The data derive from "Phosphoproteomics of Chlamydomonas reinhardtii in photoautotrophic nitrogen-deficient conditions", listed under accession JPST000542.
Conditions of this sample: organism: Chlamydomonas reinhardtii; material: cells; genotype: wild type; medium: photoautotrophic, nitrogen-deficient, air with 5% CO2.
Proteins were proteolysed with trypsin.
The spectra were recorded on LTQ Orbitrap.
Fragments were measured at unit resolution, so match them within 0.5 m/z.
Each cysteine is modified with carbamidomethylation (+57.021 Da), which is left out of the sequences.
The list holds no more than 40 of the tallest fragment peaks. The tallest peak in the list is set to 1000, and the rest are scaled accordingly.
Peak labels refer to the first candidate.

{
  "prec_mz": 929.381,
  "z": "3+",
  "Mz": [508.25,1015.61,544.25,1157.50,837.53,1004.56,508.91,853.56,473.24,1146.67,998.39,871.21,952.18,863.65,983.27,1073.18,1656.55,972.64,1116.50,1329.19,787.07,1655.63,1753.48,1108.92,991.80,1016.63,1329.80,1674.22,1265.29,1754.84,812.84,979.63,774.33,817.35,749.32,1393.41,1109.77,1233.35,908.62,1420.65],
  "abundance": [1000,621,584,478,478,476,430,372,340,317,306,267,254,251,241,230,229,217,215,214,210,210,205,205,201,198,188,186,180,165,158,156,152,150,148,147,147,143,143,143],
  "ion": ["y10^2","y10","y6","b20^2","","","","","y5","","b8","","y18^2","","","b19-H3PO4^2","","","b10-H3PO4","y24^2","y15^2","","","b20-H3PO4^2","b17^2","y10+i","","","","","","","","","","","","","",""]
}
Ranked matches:
1. [Acetyl]-SS[Phospho]EDDDLNSEDLDDVPLNFAPSGGR: 35%
2. [Acetyl]-S[Phospho]SEDDDLNSEDLDDVPLNFAPSGGR: 35%
3. [Acetyl]-SSEDDDLNS[Phospho]EDLDDVPLNFAPSGGR: 15%
The fragments leave the site open.